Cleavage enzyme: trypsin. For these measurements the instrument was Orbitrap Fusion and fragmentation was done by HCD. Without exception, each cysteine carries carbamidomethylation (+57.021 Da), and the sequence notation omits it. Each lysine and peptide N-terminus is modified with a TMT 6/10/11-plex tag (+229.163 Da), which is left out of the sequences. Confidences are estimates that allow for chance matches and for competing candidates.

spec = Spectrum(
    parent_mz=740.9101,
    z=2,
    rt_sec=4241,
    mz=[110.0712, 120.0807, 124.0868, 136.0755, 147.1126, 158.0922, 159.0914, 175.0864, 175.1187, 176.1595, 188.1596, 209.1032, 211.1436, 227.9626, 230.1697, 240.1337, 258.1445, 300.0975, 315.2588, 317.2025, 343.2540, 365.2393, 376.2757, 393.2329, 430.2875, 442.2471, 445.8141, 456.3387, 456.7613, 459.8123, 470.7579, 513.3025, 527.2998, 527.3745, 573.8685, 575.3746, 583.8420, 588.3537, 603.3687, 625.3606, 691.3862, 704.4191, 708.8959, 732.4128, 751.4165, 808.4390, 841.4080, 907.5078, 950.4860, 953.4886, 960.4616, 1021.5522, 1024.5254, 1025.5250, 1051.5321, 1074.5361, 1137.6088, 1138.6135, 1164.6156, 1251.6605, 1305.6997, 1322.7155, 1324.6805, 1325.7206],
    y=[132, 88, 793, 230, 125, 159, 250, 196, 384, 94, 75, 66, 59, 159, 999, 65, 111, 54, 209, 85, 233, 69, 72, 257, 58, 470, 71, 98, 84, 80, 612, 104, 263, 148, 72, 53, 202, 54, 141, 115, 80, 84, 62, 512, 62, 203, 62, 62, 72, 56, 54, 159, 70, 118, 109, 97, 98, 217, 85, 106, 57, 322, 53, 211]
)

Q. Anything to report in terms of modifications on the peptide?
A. No reportable modification.

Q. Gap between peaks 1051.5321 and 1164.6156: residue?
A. The gap amounts to 113.0835; the matching residue is leucine or isoleucine (L/I) at residue mass 113.0841.

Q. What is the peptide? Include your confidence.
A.
1. SLTGYGVNWVR, probability 0.99

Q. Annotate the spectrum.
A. 175.1187 [y1]; 950.4860 [y8]; 1051.5321 [y9]; 1164.6156 [y10]; 317.2025 [b1]; 430.2875 [b2]; 588.3537 [b4]; 751.4165 [b5]; 808.4390 [b6]; 907.5078 [b7]; 1021.5522 [b8]; 158.0922 [y1-NH3]; 136.0755 [Y immonium]; 159.0914 [W immonium]; 230.1697 [whole tag]

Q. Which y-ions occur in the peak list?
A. y1, y8, y9 and y10.

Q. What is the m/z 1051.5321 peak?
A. The m/z 1051.5321 peak is y9, meaning the last 9 residues (TGYGVNWVR), charge 1+.